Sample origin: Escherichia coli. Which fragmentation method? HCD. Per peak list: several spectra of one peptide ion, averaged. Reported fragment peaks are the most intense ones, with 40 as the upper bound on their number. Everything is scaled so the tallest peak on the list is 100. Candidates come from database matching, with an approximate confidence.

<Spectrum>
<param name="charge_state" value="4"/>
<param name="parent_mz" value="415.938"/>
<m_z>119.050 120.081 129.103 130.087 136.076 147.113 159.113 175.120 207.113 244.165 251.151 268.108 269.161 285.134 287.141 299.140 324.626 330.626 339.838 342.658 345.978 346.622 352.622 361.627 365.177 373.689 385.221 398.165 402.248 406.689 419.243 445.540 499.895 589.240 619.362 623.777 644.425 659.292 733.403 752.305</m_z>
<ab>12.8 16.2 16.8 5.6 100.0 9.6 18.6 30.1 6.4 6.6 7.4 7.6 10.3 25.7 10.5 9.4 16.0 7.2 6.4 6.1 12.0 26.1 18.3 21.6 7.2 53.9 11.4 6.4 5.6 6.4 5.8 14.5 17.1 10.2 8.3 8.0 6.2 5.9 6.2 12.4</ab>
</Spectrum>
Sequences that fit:
* YYAMDRDNRWDR [near certain, 99%]
Chemical formula: C71H101N23O22S
Share of listed intensity explained: 43%
Bonds covered: 5 of 11
Protein match: 2,3-bisphosphoglycerate-independent phosphoglycerate mutase (gpmI, P37689)
Labelled peaks:
mz,ion
136.076,imm. Y
175.120,y1
299.140,a2
339.838,y7+++
365.177,y5-NH3++
373.689,y5++
445.540,y10+++
499.895,y11+++
623.777,y9-NH3++
659.292,y10-NH3++